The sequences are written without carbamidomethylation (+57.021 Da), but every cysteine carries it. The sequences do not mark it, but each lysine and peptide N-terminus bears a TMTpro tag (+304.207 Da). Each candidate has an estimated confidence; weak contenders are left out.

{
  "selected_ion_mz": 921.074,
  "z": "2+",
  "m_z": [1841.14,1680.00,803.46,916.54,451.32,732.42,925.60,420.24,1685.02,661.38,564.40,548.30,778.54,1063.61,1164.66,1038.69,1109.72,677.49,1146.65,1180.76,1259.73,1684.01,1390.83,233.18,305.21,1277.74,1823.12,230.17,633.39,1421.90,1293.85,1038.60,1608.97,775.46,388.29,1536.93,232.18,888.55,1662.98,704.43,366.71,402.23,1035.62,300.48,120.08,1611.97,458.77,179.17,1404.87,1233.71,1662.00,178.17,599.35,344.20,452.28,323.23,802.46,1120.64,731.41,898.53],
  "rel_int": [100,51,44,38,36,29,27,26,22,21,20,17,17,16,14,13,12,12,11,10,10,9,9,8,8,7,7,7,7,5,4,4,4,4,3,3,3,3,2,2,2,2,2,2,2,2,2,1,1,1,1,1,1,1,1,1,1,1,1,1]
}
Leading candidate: DQLAAIFTLLK
Confidence: 99%
Modifications: only the fixed ones
Theoretical neutral mass: 1840.1319 Da
Share of listed intensity explained: 78%
Cleavages seen: 10 of 10
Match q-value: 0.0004
Protein: Matrix-remodeling-associated protein 7 isoform X1 (MXRA7, A0A9F2WC86)
Position in protein: 240-250
Measured neutral mass: 1840.133 Da
Order taken from the database: none
What each peak is: 120.08 [immonium F] | 305.21 [tag ion] | 420.24 [b(1)] | 451.32 [y(1)] | 548.30 [b(2)] | 564.40 [y(2)] | 633.39 [a(3)] | 661.38 [b(3)] | 677.49 [y(3)] | 704.43 [a(4)] | 732.42 [b(4)] | 775.46 [a(5)] | 778.54 [y(4)] | 803.46 [b(5)] | 888.55 [a(6)] | 898.53 [b(6)-H2O] | 916.54 [b(6)] | 925.60 [y(5)] | 1035.62 [a(7)] | 1038.69 [y(6)] | 1063.61 [b(7)] | 1109.72 [y(7)] | 1146.65 [b(8)-H2O] | 1164.66 [b(8)] | 1180.76 [y(8)] | 1259.73 [b(9)-H2O] | 1277.74 [b(9)] | 1293.85 [y(9)] | 1390.83 [b(10)] | 1404.87 [y(10)-NH3] | 1421.90 [y(10)] | 1841.14 [parent]

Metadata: The sample analysed here came from Python bivittatus. The sample: material: heart ventricle tissue; mixed: pooled feeding timepoints (TMT multiplex). The enzyme used for digestion was trypsin. Acquisition was done on Q Exactive HF-X. These are deconvoluted peaks, so an ion of higher charge, the precursor included, can appear at its 1+ m/z.